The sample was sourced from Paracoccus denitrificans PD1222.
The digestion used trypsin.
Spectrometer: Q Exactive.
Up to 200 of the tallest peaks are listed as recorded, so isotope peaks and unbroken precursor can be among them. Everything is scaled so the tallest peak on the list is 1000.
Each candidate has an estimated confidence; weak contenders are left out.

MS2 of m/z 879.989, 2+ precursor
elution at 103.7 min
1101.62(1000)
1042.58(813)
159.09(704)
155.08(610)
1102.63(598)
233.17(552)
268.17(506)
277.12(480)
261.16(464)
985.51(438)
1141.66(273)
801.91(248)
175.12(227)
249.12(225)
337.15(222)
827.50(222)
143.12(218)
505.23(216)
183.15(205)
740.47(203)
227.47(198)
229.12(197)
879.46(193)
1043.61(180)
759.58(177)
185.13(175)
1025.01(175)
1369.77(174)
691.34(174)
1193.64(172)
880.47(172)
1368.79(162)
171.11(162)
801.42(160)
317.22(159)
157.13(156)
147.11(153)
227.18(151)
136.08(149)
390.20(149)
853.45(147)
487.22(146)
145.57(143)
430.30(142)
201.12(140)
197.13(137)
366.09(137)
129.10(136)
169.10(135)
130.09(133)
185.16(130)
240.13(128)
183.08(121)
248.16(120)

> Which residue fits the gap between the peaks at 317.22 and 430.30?
The gap equals 113.08 and corresponds to leucine or isoleucine (L/I), which has a residue mass of 113.08.

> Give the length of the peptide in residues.
The peptide is 16 residues long.

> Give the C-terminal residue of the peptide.
Lysine, K.

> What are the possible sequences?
{"EFLDIVSQSPNVIGIK": "very strong"}

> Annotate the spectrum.
m/z 129.10: y(1)-H2O
m/z 130.09: y(1)-NH3
m/z 147.11: y(1)
m/z 249.12: a(2)
m/z 277.12: b(2)
m/z 317.22: y(3)
m/z 390.20: b(3)
m/z 430.30: y(4)
m/z 487.22: b(4)-H2O
m/z 505.23: b(4)
m/z 740.47: y(7)
m/z 827.50: y(8)
m/z 1042.58: y(10)
m/z 1141.66: y(11)
m/z 1369.77: y(13)

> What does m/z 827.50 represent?
The peak at m/z 827.50 is assigned to y(8), which represents the last 8 residues (SPNVIGIK), charge 1+.

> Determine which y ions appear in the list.
y1, y3, y4, y7, y8, y10, y11 and y13.

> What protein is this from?
Dihydrodipicolinate synthetase (Pden_4753, A1BBC0), residues 151 to 166.

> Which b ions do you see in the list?
b2, b3 and b4.